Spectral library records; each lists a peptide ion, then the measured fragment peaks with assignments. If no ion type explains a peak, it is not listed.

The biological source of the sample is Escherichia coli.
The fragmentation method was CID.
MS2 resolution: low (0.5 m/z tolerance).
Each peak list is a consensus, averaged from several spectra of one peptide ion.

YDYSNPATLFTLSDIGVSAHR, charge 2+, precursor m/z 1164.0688
[470.30, 22] [y4+]
[626.30, 48] [y6+]
[627.30, 18] [y6+ iso1]
[643.30, 12] [b5+]
[739.50, 91] [y7+]
[843.10, 18] [y16++]
[854.50, 28] [y8+]
[855.60, 11] [y8+ iso1]
[941.50, 91] [y9+]
[942.50, 37] [y9+ iso1]
[1008.50, 14] [b9-NH3+]
[1025.10, 58] [y19++]
[1054.50, 43] [y10+]
[1055.60, 22] [y10+ iso1]
[1302.50, 100] [y12+]
[1303.50, 75] [y12+ iso1]
[1368.60, 10] [b12-H2O+]
[1415.70, 39] [y13+]
[1416.70, 35] [y13+ iso1]
[1516.70, 26] [y14+]
[1517.70, 23] [y14+ iso1]
[1587.70, 10] [y15+]
[1588.80, 18] [b14+]
[1684.80, 61] [y16+]
[1685.80, 51] [y16+ iso1]
Probability: 0.99

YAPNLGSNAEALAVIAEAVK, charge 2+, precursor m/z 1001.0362
[517.20, 4] [y5+]
[542.20, 2] [b5-NH3+]
[559.30, 3] [b5+]
[630.30, 7] [y6+]
[631.30, 2] [y6+ iso1]
[729.30, 4] [y7+]
[730.30, 2] [y7+ iso1]
[800.40, 7] [y8+]
[801.50, 4] [y8+ iso1]
[871.20, 2] [b9-NH3+]
[872.30, 1] [b9-NH3+ iso1]
[875.20, 12] [y18-H2O++ or y18-NH3++]
[883.90, 100] [y18++]
[913.30, 3] [y9+]
[919.40, 3] [y19++]
[984.40, 7] [y10+]
[985.40, 2] [y10+ iso1]
[1113.40, 6] [y11+]
[1114.50, 3] [y11+ iso1]
[1272.40, 2] [b13+]
[1298.50, 3] [y13+]
[1299.60, 2] [y13+ iso1]
[1371.50, 3] [b14+]
[1372.60, 2] [b14+ iso1]
[1385.60, 4] [y14+]
[1442.60, 13] [y15+]
[1443.50, 6] [y15+ iso1]
[1484.40, 2] [b15+]
[1485.60, 1] [b15+ iso1]
Probability: 0.99

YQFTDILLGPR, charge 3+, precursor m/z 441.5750
[175.10, 3] [y1+]
[278.30, 5] [y5++]
[328.30, 4] [b5++]
[329.30, 33] [y3+]
[497.90, 100] [b8++]
[526.50, 9] [b9++]
[555.30, 8] [y5+]
[655.40, 8] [b5+]
[656.40, 3] [b5+ iso1]
[768.30, 37] [b6+]
[769.30, 21] [b6+ iso1]
[881.40, 21] [b7+]
[882.40, 13] [b7+ iso1]
Probability: 0.99

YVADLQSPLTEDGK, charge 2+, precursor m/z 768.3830
[235.20, 7] [a2+]
[319.20, 4] [y3+]
[448.20, 6] [y4+]
[449.30, 10] [b4+]
[534.20, 6] [a5+]
[549.20, 13] [y5+]
[562.30, 11] [b5+]
[628.40, 10] [y12-H2O++]
[645.30, 3] [y6-NH3+]
[672.40, 5] [b6-H2O+]
[690.40, 18] [b6+]
[691.40, 5] [b6+ iso1]
[777.40, 3] [b7+]
[828.50, 5] [y8-H2O+]
[846.40, 100] [y8+]
[847.40, 31] [y8+ iso1]
[956.50, 9] [y9-H2O+]
[957.40, 29] [y9-NH3+]
[958.40, 10] [y9-NH3+ iso1]
[969.40, 4] [b9-H2O+]
[974.50, 43] [y9+]
[975.50, 15] [y9+ iso1]
[987.50, 7] [b9+]
[988.40, 5] [b9+ iso1]
[1087.50, 17] [y10+]
[1202.50, 19] [y11+]
[1203.50, 9] [y11+ iso1]
[1217.70, 4] [b11+]
[1255.60, 3] [y12-H2O+]
[1256.50, 3] [y12-NH3+]
[1273.50, 37] [y12+]
[1274.50, 20] [y12+ iso1]
[1332.60, 4] [b12+]
Probability: 0.99

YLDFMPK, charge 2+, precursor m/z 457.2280
[244.20, 4] [y2+]
[249.20, 39] [a2+]
[277.20, 13] [b2+]
[375.30, 3] [y3+]
[392.30, 6] [b3+]
[393.30, 2] [b3+ iso1]
[522.20, 10] [y4+]
[523.30, 2] [y4+ iso1]
[637.30, 100] [y5+]
[638.30, 26] [y5+ iso1]
[670.30, 3] [b5+]
[750.40, 9] [y6+]
[751.40, 3] [y6+ iso1]
Probability: 0.98